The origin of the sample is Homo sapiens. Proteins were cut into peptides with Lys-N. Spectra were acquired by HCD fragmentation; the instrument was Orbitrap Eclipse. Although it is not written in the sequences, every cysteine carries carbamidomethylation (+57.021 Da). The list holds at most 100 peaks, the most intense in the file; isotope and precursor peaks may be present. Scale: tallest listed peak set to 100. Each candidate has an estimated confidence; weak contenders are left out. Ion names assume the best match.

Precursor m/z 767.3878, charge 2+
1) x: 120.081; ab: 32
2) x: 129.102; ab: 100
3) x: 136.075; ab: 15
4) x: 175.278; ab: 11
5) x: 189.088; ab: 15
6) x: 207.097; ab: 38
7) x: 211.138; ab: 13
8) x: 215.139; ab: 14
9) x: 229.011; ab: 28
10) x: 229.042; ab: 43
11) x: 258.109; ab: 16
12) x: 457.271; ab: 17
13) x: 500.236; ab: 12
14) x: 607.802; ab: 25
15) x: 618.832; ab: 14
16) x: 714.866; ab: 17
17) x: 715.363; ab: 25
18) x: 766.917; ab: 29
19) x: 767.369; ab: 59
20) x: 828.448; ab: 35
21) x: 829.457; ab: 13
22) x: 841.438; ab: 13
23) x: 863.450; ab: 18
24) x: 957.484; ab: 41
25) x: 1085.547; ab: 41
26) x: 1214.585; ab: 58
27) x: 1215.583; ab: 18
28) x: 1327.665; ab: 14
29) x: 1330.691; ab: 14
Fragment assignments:
y2: 207.097
b5: 457.271
b7: 715.363
b8: 828.448
b9: 957.484
b10: 1085.547
b11: 1214.585
b11^2: 607.802
b12: 1327.665
b13^2: 714.866
y2-18: 189.088
int LT: 215.139
int EQ: 258.109
int EIEQ: 500.236
b8 isotope: 829.457
b11 isotope: 1215.583
Putative IDs:
* KSAGLEEIEQELTS | 0.99
Molecular formula: C64H108N16O27
Calculated monoisotopic mass: 1532.7570 Da
Backbone bonds with an ion: 8 of 13
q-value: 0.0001
Organism: Homo sapiens
Measured neutral mass: 1532.761 Da
Residues the ladder does not order: K1-L5